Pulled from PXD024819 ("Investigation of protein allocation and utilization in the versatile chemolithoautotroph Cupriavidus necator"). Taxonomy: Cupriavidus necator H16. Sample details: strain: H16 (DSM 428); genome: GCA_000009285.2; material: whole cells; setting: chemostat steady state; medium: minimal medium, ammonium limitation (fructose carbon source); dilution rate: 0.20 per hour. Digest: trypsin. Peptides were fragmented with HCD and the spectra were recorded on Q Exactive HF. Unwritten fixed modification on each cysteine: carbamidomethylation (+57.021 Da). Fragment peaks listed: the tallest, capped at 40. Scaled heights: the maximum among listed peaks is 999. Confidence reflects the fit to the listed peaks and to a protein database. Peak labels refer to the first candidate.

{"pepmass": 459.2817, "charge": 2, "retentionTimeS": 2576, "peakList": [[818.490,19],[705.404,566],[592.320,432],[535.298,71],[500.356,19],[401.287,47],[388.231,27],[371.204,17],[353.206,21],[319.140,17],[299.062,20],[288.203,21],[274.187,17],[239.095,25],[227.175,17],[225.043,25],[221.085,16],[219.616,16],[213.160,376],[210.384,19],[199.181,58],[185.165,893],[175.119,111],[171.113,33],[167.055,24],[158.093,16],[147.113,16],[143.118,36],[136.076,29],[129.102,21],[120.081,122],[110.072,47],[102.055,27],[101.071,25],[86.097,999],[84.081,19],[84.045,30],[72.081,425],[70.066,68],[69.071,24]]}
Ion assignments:
m/z 86.097: immonium L/I
m/z 185.165: a2
m/z 705.404: y6
m/z 592.320: y5
m/z 72.081: immonium V
m/z 213.160: b2
m/z 120.081: immonium F
m/z 175.119: y1
m/z 535.298: y4
m/z 199.181: int II-CO
m/z 143.118: int IG-CO
m/z 171.113: int IG
m/z 388.231: y3
m/z 353.206: y6++
m/z 818.490: y7
m/z 227.175: int II
m/z 371.204: y3-NH3
m/z 274.187: y2
m/z 319.140: int GFN
m/z 158.093: y1-NH3
Potential peptides:
1) VIIGFNVR, probability 99%
Chemical formula: C43H72N12O10
Monoisotopic mass: 916.5494 Da
Share of listed intensity explained: 89%
Source protein: Translation initiation factor IF-2 (infB, Q0K9B9)
Protein positions: 815-822
Protein's organism: Cupriavidus necator
Neutral mass: 916.549 Da
Specificity: one end was not made by the enzyme
Residues whose order the peaks leave open: none